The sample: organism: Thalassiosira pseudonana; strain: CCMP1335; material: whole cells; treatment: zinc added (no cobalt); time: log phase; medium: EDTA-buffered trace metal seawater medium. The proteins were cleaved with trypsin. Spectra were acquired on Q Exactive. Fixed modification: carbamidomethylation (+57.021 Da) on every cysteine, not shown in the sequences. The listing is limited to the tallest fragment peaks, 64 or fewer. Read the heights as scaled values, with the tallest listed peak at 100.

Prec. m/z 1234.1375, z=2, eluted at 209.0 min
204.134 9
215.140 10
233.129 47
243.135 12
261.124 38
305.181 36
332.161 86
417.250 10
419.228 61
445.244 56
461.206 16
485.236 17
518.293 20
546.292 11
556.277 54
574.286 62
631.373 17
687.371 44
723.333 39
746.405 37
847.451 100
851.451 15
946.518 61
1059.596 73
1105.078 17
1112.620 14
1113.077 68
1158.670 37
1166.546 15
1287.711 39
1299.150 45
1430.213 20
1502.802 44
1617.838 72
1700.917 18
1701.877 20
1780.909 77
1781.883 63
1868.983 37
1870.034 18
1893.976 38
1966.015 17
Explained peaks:
mz,ion
204.134,y2
305.181,y3
419.228,y4
518.293,y5
631.373,y6
746.405,y7
847.451,y8
946.518,y9
1059.596,y10
1158.670,y11
1287.711,y12
1502.802,y14
1617.838,y15
1780.909,y16
1893.976,y17
1113.077,y20++
243.135,b2
574.286,b5
687.371,b6
485.236,b4-H2O
556.277,b5-H2O
215.140,a2
546.292,a5
233.129,internal PY-CO
261.124,internal PY
332.161,internal PYA
445.244,internal LPYA
723.333,internal PYALYD
Peptide: ELPYALYDSQEVLVTDIVNTGK [near certain, 99%]
Modified residues: none; Formula: C111H175N25O38; Calculated monoisotopic mass: 2466.2530 Da; Error: +3.0 ppm; Explained intensity: 80%; Bonds covered: 16 of 21; From protein: Limiting CO2-inducible protein B/C beta carbonyic anhydrase domain-containing protein (THAPSDRAFT_bd672, B8LE19); Location: 241-262; Neutral mass: 2466.260 Da